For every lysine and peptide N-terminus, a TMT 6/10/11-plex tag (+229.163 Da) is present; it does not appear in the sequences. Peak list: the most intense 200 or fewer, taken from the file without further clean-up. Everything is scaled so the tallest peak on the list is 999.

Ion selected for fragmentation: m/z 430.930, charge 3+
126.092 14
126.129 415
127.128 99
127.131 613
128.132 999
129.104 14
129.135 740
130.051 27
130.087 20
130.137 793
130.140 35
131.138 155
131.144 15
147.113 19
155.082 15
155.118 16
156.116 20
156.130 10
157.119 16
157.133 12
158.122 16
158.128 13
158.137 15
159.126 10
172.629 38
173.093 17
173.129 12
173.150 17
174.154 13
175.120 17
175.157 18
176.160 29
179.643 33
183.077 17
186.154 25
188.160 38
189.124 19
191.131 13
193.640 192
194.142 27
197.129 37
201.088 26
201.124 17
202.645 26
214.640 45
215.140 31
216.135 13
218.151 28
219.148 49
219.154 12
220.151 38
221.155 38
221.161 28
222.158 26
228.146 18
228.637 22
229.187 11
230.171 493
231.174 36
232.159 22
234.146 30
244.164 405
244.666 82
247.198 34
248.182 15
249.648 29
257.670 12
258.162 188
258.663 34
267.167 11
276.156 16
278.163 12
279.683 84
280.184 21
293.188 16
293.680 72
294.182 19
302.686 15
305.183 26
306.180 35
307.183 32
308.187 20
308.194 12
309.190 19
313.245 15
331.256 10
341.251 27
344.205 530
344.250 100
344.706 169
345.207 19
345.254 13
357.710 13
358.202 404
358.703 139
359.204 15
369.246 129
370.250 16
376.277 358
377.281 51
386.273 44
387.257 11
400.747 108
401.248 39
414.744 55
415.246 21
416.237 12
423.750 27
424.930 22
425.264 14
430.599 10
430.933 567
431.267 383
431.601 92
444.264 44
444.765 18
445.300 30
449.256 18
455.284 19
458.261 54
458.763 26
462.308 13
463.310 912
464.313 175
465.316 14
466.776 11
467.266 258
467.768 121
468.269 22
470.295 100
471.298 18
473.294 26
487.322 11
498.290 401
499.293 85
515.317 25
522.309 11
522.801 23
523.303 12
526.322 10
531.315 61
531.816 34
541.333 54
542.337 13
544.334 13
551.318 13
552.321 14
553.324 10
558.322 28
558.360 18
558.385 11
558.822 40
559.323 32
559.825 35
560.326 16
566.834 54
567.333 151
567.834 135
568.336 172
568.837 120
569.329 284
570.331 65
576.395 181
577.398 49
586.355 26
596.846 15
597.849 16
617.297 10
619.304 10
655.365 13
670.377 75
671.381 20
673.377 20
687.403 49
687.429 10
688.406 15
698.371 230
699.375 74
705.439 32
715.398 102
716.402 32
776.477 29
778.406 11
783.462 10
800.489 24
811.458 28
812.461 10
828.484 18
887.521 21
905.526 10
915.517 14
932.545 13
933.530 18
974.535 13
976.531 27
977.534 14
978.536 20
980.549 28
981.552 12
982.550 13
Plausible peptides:
  REAELSK | very high
Mods: only the fixed ones
Molecular formula: C50[13C]8H101N13[15N]2O17
Backbone bonds with an ion: 6 of 6
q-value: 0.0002
Order taken from the database: none
Fragment annotation: 126.129 tag reporter; 127.128 tag reporter; 127.131 tag reporter; 128.132 tag reporter; 129.135 tag reporter; 130.137 tag reporter; 130.140 tag reporter; 131.138 tag reporter; 131.144 tag reporter; 173.093 int. EA-CO; 173.129 int. LS-CO; 183.077 int. EA-H2O; 193.640 b1++; 194.142 b1++ M+1; 201.088 int. EA; 201.124 int. LS; 230.171 intact tag; 231.174 intact tag M+1; 232.159 y2++; 249.648 b2-NH3++; 258.162 b2++; 258.663 b2++ M+1; 293.680 b3++; 294.182 b3++ M+1; 358.202 b4++; 358.703 b4++ M+1; 359.204 b4++ M+2; 376.277 y1; 377.281 y1 M+1; 386.273 b1; 414.744 b5++; 415.246 b5++ M+1; 424.930 precursor-H2O+++; 425.264 precursor-H2O+++ M+1; 430.933 precursor+++; 431.267 precursor+++ M+1; 431.601 precursor+++ M+2; 445.300 y2-H2O; 449.256 b6-H2O++; 458.261 b6++; 458.763 b6++ M+1; 463.310 y2; 464.313 y2 M+1; 465.316 y2 M+2; 487.322 a2; 498.290 b2-NH3; 499.293 b2-NH3 M+1; 515.317 b2; 558.360 a3; 558.385 y3-H2O; 569.329 b3-NH3; 570.331 b3-NH3 M+1; 576.395 y3; 577.398 y3 M+1; 586.355 b3; 687.403 a4; 687.429 y4-H2O; 688.406 a4 M+1; 698.371 b4-NH3; 699.375 b4-NH3 M+1; 705.439 y4; 715.398 b4; 716.402 b4 M+1; 776.477 y5; 800.489 a5; 811.458 b5-NH3; 812.461 b5-NH3 M+1; 828.484 b5; 887.521 a6; 905.526 y6; 915.517 b6

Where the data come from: The sample was prepared from Drosophila melanogaster. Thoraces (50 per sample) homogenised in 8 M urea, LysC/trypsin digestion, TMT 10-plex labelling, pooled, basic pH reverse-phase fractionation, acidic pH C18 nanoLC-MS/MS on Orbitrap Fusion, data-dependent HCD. Sample details: run type: fraction series; strain: w1118; material: thorax (skeletal muscle), male; mixed conditions: age 1 week and 8 weeks; fraction: 8. The proteins were cleaved with trypsin. Mass spectrometer Orbitrap Fusion, fragmentation HCD.